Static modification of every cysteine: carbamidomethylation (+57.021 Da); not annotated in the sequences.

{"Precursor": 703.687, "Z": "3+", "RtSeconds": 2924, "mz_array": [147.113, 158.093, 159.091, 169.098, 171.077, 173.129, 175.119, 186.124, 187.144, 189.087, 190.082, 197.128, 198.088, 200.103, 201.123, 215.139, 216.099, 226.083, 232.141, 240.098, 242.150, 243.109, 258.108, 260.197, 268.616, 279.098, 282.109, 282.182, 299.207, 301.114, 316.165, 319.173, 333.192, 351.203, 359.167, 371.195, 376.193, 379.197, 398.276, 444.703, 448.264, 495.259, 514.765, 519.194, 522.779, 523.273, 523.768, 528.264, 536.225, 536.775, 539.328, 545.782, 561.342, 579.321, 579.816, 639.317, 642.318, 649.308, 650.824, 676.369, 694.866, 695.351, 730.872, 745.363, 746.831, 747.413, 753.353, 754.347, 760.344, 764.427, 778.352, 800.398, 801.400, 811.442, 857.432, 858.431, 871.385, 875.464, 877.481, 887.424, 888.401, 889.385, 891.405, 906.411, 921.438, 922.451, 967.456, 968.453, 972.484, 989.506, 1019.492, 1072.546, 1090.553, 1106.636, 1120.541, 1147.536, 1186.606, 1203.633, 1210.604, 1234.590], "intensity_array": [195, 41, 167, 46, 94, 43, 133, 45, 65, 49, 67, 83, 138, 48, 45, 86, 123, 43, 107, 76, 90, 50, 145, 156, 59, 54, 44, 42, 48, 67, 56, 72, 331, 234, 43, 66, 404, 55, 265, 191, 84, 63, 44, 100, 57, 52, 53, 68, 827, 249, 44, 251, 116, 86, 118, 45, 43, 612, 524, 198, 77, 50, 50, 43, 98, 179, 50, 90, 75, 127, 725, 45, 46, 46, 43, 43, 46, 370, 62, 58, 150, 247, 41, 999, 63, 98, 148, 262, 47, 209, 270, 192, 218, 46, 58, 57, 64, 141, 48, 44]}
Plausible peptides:
  KGLVYDAQNTLQEICGSGR (99%)
Elemental formula: C88H145N27O31S | Explained intensity: 66% | Order taken from the database: K1-G2, A7-Q8
Ion assignments:
  175.119 y1
  232.141 y2
  319.173 y3
  376.193 y4
  536.225 y5
  268.616 y5²⁺
  649.308 y6
  778.352 y7
  906.411 y8
  1019.492 y9
  1120.541 y10
  1234.590 y11
  186.124 b2
  299.207 b3
  398.276 b4
  561.342 b5
  676.369 b6
  875.464 b8
  989.506 b9
  495.259 b9²⁺
  1090.553 b10
  545.782 b10²⁺
  1203.633 b11
  730.872 b13²⁺
  158.093 y1-NH3
  359.167 y4-NH3
  519.194 y5-NH3
  760.344 y7-H2O
  888.401 y8-H2O
  889.385 y8-NH3
  444.703 y8-H2O²⁺
  169.098 b2-NH3
  282.182 b3-NH3
  858.431 b8-NH3
  972.484 b9-NH3
  1072.546 b10-H2O
  536.775 b10-H2O²⁺
  1186.606 b11-NH3
  887.424 b16-NH3²⁺
  187.144 internal TL-CO
  197.128 internal TL-H2O
  198.088 internal NT-H2O
  200.103 internal AQ
  215.139 internal TL
  216.099 internal NT
  240.098 internal QE-H2O
  242.150 internal LQ
  243.109 internal QN
  258.108 internal QE
  279.098 internal YD
  371.195 internal LQE

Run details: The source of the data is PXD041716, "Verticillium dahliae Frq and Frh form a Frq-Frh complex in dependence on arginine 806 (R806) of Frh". Organism(s): Verticillium dahliae JR2. Experimental condition: strain: JR2; material: mycelium; medium: simulated xylem medium (liquid); time: 2 days. Peptides were generated by digestion with trypsin. Instrument: Q Exactive HF, HCD.